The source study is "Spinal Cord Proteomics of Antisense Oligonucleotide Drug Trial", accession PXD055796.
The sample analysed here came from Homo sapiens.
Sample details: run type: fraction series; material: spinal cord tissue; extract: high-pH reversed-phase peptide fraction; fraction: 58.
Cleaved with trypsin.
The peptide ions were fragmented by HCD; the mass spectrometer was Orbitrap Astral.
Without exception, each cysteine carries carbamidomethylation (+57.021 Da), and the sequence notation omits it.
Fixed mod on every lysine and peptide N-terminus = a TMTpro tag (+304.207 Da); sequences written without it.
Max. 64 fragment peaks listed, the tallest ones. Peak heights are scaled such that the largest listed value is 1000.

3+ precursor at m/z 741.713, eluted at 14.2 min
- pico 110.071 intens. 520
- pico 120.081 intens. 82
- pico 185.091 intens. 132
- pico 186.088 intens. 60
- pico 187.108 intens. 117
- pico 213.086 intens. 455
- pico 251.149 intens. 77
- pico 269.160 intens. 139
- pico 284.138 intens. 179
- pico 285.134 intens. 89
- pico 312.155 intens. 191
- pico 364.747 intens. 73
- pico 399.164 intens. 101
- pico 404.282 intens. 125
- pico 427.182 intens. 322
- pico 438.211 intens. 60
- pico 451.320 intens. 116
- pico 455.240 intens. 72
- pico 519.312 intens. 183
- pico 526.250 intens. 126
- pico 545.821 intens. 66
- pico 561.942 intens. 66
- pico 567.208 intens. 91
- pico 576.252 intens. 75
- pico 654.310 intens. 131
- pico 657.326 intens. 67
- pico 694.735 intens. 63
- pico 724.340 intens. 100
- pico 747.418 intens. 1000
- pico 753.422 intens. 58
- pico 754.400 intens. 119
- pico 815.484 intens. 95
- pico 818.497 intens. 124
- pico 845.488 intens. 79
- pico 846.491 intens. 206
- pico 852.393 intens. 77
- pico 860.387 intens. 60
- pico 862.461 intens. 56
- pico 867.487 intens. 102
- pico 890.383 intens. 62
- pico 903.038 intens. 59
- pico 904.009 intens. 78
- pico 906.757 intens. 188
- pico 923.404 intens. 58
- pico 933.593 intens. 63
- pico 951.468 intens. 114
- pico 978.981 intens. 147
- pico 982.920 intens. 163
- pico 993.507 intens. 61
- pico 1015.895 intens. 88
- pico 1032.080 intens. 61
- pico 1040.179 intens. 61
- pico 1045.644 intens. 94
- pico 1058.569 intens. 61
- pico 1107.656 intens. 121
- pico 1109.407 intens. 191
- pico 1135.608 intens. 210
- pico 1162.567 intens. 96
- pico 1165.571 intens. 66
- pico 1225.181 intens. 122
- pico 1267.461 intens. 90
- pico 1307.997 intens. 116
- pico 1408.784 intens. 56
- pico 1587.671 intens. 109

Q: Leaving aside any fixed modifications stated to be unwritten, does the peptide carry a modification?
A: The answer is no.

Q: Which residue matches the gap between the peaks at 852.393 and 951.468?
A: Peak-to-peak difference 99.075; matches valine (V), residue mass 99.068.

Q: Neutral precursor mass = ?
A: 2222.117 Da, calculated as (m/z − 1.00728) × 3.

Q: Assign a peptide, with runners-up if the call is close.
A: VDIDVPDVDVQGPDWHL (99%)

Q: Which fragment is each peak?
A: 269.160: y2, 455.240: y3, 724.340: y6, 852.393: y7, 951.468: y8, 1165.571: y10, 404.282: b1, 519.312: b2, 747.418: b4, 846.491: b5, 1058.569: b7, 251.149: y2-H2O, 818.497: a5, 312.155: int DVP, 399.164: int PDW, 427.182: int DVPD, 526.250: int PDVDV, 654.310: int PDVDVQ, 110.071: Imm-H

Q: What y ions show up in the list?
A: y2, y3, y6, y7, y8 and y10.

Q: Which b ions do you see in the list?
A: b1, b2, b4, b5 and b7.

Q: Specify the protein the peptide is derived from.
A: Neuroblast differentiation-associated protein AHNAK (AHNAK, Q09666), residues 4170 to 4186.